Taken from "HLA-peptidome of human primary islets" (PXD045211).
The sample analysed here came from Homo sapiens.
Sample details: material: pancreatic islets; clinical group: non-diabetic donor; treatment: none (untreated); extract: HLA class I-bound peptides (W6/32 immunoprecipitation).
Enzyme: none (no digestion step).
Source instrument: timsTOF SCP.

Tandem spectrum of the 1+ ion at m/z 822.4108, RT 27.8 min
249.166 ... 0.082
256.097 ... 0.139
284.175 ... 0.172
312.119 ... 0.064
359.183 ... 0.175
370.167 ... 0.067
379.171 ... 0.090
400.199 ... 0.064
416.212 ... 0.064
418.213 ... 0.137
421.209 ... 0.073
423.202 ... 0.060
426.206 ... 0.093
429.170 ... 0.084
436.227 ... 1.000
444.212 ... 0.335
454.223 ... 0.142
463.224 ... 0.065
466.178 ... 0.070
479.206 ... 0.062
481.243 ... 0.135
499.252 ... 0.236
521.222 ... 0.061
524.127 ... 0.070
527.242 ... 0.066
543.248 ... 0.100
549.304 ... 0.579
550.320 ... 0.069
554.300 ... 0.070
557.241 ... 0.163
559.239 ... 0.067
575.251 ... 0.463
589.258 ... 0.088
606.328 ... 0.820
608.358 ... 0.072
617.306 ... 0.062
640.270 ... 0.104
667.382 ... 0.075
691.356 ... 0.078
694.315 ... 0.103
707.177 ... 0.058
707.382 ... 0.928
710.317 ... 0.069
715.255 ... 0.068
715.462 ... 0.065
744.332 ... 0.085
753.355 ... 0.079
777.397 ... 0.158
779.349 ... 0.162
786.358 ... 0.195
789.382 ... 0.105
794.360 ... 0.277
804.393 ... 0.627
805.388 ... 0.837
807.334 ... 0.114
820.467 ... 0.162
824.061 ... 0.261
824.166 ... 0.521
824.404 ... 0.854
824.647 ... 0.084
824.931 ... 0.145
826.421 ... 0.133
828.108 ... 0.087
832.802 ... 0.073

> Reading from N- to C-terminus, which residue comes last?
Lysine, symbol K.

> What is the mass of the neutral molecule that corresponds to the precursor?
821.404 Da. Working: subtract the proton mass 1.00728 from the m/z, then multiply by 1.

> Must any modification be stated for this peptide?
No, nothing to report.

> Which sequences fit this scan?
DTGIGMTK
Probability: 0.99
Next best: none found

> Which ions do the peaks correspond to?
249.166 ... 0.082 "none"
256.097 ... 0.139 "none"
284.175 ... 0.172 "none"
312.119 ... 0.064 "none"
359.183 ... 0.175 "none"
370.167 ... 0.067 "none"
379.171 ... 0.090 "none"
400.199 ... 0.064 "none"
416.212 ... 0.064 "a5"
418.213 ... 0.137 "y4-H2O"
421.209 ... 0.073 "none"
423.202 ... 0.060 "none"
426.206 ... 0.093 "b5-H2O"
429.170 ... 0.084 "none"
436.227 ... 1.000 "y4"
444.212 ... 0.335 "b5"
454.223 ... 0.142 "none"
463.224 ... 0.065 "none"
466.178 ... 0.070 "none"
479.206 ... 0.062 "none"
481.243 ... 0.135 "none"
499.252 ... 0.236 "none"
521.222 ... 0.061 "none"
524.127 ... 0.070 "none"
527.242 ... 0.066 "none"
543.248 ... 0.100 "none"
549.304 ... 0.579 "y5"
550.320 ... 0.069 "none"
554.300 ... 0.070 "none"
557.241 ... 0.163 "b6-H2O"
559.239 ... 0.067 "none"
575.251 ... 0.463 "b6"
589.258 ... 0.088 "none"
606.328 ... 0.820 "y6"
608.358 ... 0.072 "none"
617.306 ... 0.062 "none"
640.270 ... 0.104 "none"
667.382 ... 0.075 "none"
691.356 ... 0.078 "none"
694.315 ... 0.103 "none"
707.177 ... 0.058 "none"
707.382 ... 0.928 "y7"
710.317 ... 0.069 "none"
715.255 ... 0.068 "none"
715.462 ... 0.065 "none"
744.332 ... 0.085 "none"
753.355 ... 0.079 "none"
777.397 ... 0.158 "none"
779.349 ... 0.162 "none"
786.358 ... 0.195 "none"
789.382 ... 0.105 "none"
794.360 ... 0.277 "none"
804.393 ... 0.627 "precursor-H2O"
805.388 ... 0.837 "precursor-NH3"
807.334 ... 0.114 "none"
820.467 ... 0.162 "none"
824.061 ... 0.261 "none"
824.166 ... 0.521 "none"
824.404 ... 0.854 "none"
824.647 ... 0.084 "none"
824.931 ... 0.145 "none"
826.421 ... 0.133 "none"
828.108 ... 0.087 "none"
832.802 ... 0.073 "none"

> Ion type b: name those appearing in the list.
b5 and b6.

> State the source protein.
Heat shock protein HSP 90-alpha A2 (HSP90AA2P, Q14568), residues 93 to 100 (shared; other genes: 5).

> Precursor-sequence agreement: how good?
Using the theoretical m/z of 822.4026, one obtains an error of +10.0 ppm.